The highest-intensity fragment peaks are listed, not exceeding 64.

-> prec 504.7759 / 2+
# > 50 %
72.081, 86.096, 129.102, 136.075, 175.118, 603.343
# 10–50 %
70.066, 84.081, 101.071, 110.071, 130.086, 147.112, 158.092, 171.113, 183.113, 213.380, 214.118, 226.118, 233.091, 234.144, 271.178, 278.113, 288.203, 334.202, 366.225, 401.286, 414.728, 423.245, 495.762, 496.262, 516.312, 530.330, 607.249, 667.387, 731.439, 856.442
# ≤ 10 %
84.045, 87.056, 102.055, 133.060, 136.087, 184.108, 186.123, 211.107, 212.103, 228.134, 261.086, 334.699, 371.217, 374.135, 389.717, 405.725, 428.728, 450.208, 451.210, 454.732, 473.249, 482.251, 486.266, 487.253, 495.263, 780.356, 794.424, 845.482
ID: YNKSDIIR
Posterior probability: 0.99
Mods: none
Formula: C44H73N13O14
Theoretical neutral mass: 1007.5400 Da
Precursor error: -2.7 ppm
Share of listed intensity explained: 48%
Residues the ladder does not order: none
What each peak is: 175.118 y1; 288.203 y2; 401.286 y3; 516.312 y4; 603.343 y5; 731.439 y6; 366.225 y6++; 845.482 y7; 423.245 y7++; 278.113 b2; 158.092 y1-NH3; 271.178 y2-NH3; 414.728 y7-NH3++; 261.086 b2-NH3; 496.262 precursor-NH3++; 84.081 immonium K-NH3; 86.096 immonium L/I; 87.056 immonium N; 136.075 immonium Y

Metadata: The sample is from Maribacter sp. MAR_2009_72. Recorded for this sample: strain: MAR_2009_72 (DSM 29384); material: cells; medium: HaHa_100V with 0.3 g/L casamino acids; treatment: galactose; dose: 2 g/L; time: harvest at OD600 0.25. The sample was digested using trypsin. The instrument was Q Exactive HF, and the fragmentation method was HCD.